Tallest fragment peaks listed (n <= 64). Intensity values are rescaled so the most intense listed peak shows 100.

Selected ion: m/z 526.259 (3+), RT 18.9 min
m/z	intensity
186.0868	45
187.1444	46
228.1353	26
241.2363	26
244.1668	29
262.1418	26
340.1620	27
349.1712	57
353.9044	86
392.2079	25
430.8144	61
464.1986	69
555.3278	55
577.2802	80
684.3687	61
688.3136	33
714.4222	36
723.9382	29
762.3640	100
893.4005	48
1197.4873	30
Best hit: KQVQAEMGQIDSDK
Conf.: 99%
Lower-ranked matches: none
Monoisotopic mass: 1575.7563 Da
Intensity explained: 60%
Backbone bonds with an ion: 7 of 13
Termini: one end was not made by the enzyme
Peak labels: 262.1418 = y2; 349.1712 = y3; 464.1986 = y4; 577.2802 = y5; 762.3640 = y7; 893.4005 = y8; 555.3278 = b5; 684.3687 = b6; 688.3136 = y6-17; 186.0868 = internal-GQ; 228.1353 = internal-QV

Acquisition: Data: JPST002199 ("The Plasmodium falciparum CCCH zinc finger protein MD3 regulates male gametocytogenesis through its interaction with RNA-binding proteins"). Proteins were proteolysed with trypsin. For these spectra the fragmentation method was HCD.